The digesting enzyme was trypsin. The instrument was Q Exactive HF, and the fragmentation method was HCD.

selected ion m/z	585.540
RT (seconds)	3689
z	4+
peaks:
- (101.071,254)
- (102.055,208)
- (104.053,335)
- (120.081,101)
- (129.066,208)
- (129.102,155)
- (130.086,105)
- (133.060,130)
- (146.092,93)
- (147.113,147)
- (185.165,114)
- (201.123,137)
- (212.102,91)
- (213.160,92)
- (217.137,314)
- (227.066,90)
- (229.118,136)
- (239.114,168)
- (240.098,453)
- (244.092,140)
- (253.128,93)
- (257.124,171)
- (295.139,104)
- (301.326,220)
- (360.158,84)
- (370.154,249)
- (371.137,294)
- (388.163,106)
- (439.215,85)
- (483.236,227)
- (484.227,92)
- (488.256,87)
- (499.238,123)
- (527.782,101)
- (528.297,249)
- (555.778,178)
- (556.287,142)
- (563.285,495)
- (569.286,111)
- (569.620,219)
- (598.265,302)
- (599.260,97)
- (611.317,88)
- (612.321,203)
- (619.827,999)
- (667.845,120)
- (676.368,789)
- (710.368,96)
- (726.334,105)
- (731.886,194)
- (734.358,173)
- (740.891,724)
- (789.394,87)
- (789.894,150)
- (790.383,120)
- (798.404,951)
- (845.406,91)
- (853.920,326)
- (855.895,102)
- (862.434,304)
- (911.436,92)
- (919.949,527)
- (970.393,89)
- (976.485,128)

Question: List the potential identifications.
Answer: QQMLDQDELLASTRRDYEK
Assignment confidence: firm

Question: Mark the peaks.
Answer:
- y1, 147.113
- y3, 439.215
- y9^2, 563.285
- y10^2, 619.827
- y11^2, 676.368
- y12^2, 740.891
- y13^2, 798.404
- y14^2, 862.434
- y15^2, 919.949
- y16^2, 976.485
- b2, 257.124
- b3, 388.163
- y1-H2O, 129.102
- y1-NH3, 130.086
- y10-NH3^2, 611.317
- y12-H2O^2, 731.886
- y13-H2O^2, 789.394
- y13-NH3^2, 789.894
- y14-NH3^2, 853.920
- y15-NH3^2, 911.436
- b2-H2O, 239.114
- b2-NH3, 240.098
- b3-H2O, 370.154
- b3-NH3, 371.137
- b4-H2O, 483.236
- b4-NH3, 484.227
- b5-H2O, 598.265
- b8-H2O, 970.393
- a1, 101.071
- internal-LD-CO, 201.123
- internal-LD, 229.118
- internal-DQ, 244.092
- internal-MLD, 360.158
- immonium E, 102.055
- immonium M, 104.053

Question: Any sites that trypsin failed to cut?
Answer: Count: 2. Location: after R14 and R15.

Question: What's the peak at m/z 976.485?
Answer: The peak at m/z 976.485 belongs to y16^2, i.e. the last 16 residues (LDQDELLASTRRDYEK), charge 2+.

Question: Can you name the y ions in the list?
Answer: y1, y3, y9, y10, y11, y12, y13, y14, y15 and y16.